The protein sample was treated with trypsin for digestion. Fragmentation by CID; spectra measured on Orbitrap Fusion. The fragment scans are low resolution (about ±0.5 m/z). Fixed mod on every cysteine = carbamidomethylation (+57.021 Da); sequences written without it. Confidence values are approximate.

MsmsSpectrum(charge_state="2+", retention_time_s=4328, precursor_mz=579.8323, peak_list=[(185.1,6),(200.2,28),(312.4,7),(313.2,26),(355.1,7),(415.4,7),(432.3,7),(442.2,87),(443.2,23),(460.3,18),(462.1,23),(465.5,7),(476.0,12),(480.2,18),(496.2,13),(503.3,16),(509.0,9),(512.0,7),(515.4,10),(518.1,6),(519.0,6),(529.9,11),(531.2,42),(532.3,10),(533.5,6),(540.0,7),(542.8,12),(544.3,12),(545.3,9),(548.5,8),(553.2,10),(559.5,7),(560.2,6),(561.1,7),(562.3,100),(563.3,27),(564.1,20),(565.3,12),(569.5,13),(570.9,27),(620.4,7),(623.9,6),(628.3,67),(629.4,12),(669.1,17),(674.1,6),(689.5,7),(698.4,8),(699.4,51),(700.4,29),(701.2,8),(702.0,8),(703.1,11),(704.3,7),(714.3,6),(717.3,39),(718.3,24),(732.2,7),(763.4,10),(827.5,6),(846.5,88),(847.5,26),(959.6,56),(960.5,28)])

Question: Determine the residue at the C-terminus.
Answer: Arginine, symbol R.

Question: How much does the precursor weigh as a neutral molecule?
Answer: M = (m/z − 1.00728) × 2 = 1157.650 Da.

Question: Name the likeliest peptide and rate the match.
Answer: AQLFAWPGLR
Reliability: confident, 99%
Alternatives: none close

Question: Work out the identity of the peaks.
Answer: 200.2 = b2, 313.2 = b3, 432.3 = a4, 442.2 = y4 or b4-H2O, 460.3 = b4, 503.3 = a5, 531.2 = b5, 532.3 = b5 iso1, 544.3 = y9 2+, 570.9 = precursor-H2O 2+, 628.3 = y5, 629.4 = y5 iso1, 699.4 = y6, 717.3 = b6, 718.3 = b6 iso1, 846.5 = y7, 847.5 = y7 iso1, 959.6 = y8, 960.5 = y8 iso1

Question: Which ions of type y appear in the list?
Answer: y5, y6, y7, y8 and y9.